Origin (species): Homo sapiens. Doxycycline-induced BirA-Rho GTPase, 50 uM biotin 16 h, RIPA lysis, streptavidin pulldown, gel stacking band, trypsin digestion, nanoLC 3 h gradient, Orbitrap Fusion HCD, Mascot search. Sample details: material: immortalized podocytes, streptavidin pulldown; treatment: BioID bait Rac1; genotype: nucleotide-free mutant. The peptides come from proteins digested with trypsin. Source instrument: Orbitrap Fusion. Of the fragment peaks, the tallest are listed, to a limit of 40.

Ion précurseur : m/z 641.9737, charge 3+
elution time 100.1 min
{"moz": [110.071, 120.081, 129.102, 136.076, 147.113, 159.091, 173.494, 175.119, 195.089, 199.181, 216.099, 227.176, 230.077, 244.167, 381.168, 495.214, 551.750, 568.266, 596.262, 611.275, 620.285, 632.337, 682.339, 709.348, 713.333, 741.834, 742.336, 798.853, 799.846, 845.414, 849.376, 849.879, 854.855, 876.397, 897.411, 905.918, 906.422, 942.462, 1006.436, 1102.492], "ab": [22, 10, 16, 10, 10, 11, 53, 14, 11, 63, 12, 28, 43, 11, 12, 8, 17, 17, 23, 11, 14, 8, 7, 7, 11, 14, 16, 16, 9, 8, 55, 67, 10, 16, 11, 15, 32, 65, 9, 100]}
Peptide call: ILTNWGHPEYTC[Carboxymethyl]IYR (confident)
Mods: carboxymethylation on C12; Chemical formula: C88H126N22O25S; Calculated monoisotopic mass: 1922.8985 Da; Precursor mass error: +0.4 ppm; Bonds covered: 9 of 14; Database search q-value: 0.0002; Observed mass: 1922.899 Da; Order taken from the database: W5-G6, P8-E9, T11-Y14
Annotation:
y8 1102.492
y13++ iso1 849.879
a2 199.181
y13++ 849.376
y14++ iso1 906.422
b2 227.176
immonium H 110.071
y8++ 551.750
y11++ iso1 742.336
y6 876.397
y12++ 798.853
y14++ 905.918
y9++ 620.285
y11++ 741.834
y1 175.119
WGH internal 381.168
TN internal 216.099
y9-H2O++ 611.275
GH internal 195.089
y5 713.333
y14-NH3++ 897.411
immonium W 159.091
immonium Y 136.076
NWGH internal 495.214